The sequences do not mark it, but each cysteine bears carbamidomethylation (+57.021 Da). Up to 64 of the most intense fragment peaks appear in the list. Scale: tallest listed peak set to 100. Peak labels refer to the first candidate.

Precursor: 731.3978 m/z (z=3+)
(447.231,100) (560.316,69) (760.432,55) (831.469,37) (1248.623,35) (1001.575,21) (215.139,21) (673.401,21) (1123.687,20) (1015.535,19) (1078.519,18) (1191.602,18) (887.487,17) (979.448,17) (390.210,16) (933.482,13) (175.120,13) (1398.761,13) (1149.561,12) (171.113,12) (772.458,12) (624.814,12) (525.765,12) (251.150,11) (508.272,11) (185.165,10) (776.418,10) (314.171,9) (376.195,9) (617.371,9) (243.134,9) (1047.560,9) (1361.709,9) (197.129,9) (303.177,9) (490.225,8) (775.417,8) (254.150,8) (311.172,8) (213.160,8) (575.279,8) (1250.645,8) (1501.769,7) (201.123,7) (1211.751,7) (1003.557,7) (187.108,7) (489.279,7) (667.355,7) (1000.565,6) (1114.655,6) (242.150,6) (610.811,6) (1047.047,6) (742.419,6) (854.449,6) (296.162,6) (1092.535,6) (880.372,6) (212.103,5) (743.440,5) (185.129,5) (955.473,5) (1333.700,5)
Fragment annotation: 303.177 y3+ | 390.210 y4+ | 447.231 y5+ | 560.316 y6+ | 673.401 y7+ | 760.432 y8+ | 831.469 y9+ | 1001.575 y11+ | 1114.655 y12+ | 1047.047 y20++ | 187.108 b2+ | 979.448 b8+ | 490.225 b8++ | 1078.519 b9+ | 1191.602 b10+ | 1248.623 b11+ | 624.814 b11++ | 1361.709 b12+ | 742.419 y8-H2O+ | 1501.769 b14-H2O+ | 171.113 int LG | 185.129 int LA | 185.165 int VL-CO | 201.123 int SL | 213.160 int VL | 242.150 int GLA
Interpretation: VSEQTYRDVLGLASLLGSGRA
ID confidence: fairly confident, 90%
Other possibilities: none in contention
PTMs: none
Molecular formula: C94H158N28O32
Precursor error: +5.4 ppm
Share of listed intensity explained: 59%
Protein match: Low molecular weight antigen MTB12-like C-terminal domain-containing protein (FRAAL1327, Q0RR36)
Species: Frankia alni
Order not shown by the fragments: E3-D8, G19-A21
Likely interfering peptide: EIAVAAKLPETALDGAAELLAK [z=3] - 243.134 b2+ | 314.171 b3+ | 772.458 y8+ | 887.487 y9+ | 1000.565 y10+

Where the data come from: Organism of origin: Frankia alni ACN14a. Recorded for this sample: strain: ACN14a. Proteins were digested with trypsin. Instrument | Q Exactive.